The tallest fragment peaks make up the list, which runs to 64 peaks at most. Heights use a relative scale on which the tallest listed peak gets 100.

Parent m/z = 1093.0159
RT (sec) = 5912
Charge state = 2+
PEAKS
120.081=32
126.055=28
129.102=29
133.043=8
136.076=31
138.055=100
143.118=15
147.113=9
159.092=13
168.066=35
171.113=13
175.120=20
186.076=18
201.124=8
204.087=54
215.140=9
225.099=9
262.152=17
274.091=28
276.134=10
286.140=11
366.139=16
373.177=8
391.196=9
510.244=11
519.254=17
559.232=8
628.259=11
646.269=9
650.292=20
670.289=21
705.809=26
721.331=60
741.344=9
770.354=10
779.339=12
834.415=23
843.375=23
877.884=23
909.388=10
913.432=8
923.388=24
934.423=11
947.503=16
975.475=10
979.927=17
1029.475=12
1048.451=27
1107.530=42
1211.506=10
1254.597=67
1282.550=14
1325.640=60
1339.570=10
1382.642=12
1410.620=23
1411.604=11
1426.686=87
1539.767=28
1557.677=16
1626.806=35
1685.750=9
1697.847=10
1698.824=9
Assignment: GLDSDASLTAFC[Carbamidomethyl]LIAMQESR
ID confidence: 99%
Molecular formula: C91H149N25O33S2 | Explained intensity: 48% | Bond coverage: 18 of 19 | Protein match: Complement component c3-1 (C3, F8R8R0) | Residues: 1126-1145 | Species: Dicentrarchus labrax | Order not fixed by the main ion series: G1-L2
Fragment ions: 120.08 imm F, 133.04 imm C(cam), 143.12 a(2), 171.11 b(2), 175.12 y(1), 201.12 internal SL, 215.14 internal LT, 262.15 y(2), 286.14 b(3), 373.18 b(4), 391.20 y(3), 519.25 y(4), 559.23 b(6), 628.26 b(7)-H2O, 646.27 b(7), 650.29 y(5), 721.33 y(6), 741.34 b(8)-H2O, 834.42 y(7), 913.43 b(10)-H2O, 947.50 y(8), 1107.53 y(9), 1254.60 y(10), 1325.64 y(11), 1426.69 y(12), 1539.77 y(13), 1626.81 y(14), 1697.85 y(15)

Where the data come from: Biological source: Dicentrarchus labrax. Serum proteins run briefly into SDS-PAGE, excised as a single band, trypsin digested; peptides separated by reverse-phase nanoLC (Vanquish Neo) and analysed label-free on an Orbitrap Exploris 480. Recorded for this sample: material: blood serum. The protease used was trypsin. The data come from Orbitrap Exploris 480.